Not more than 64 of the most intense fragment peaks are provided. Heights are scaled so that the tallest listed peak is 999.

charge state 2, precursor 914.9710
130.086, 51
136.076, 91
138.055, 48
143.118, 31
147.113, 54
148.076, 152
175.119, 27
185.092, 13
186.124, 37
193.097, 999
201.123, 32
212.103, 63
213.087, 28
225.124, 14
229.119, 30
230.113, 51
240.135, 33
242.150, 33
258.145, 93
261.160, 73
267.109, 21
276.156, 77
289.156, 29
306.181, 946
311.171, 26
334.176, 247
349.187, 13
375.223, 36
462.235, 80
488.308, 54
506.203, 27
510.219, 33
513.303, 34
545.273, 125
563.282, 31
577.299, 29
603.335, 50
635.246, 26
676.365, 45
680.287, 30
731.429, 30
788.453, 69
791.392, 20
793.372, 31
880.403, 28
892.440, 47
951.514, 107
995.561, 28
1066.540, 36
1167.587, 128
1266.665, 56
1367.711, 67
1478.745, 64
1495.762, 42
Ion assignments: 147.113 (y1 +K), 276.156 (y2 +E), 375.223 (y3 +V), 488.308 (y4 +L), 603.335 (y5 +D), 731.429 (y6 +K), 788.453 (y7 +G), 951.514 (y8 +Y), 1066.540 (y9 +D), 1167.587 (y10 +T), 1266.665 (y11 +V), 1367.711 (y12 +T), 1495.762 (y13 +Q), 334.176 (b2 +[Carbamidomethyl]-YL), 462.235 (b3 +Q), 563.282 (b4 +T), 130.086 (y1-17), 258.145 (y2-18), 1478.745 (y13-17), 545.273 (b4-18), 193.097 (a1), 306.181 (a2), 186.124 (internal GK), 201.123 (internal TV), 212.103 (internal QT-18), 229.119 (internal DL), 230.113 (internal QT), 242.150 (internal LQ), 349.187 (internal YGK), 136.076 (Imm-Y)
First choice: [Carbamidomethyl]-YLQTVTDYGKDLVEK [likely]
Neutral mass: 1827.927 Da

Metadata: Sample source (organism): Equus caballus. The sample: material: synovial fluid; health: healthy; collection: post mortem, abattoir; extract: ProteoMiner low-abundance protein enrichment, on-bead tryptic digest. The proteins were cleaved with trypsin. The spectra were recorded on Q Exactive.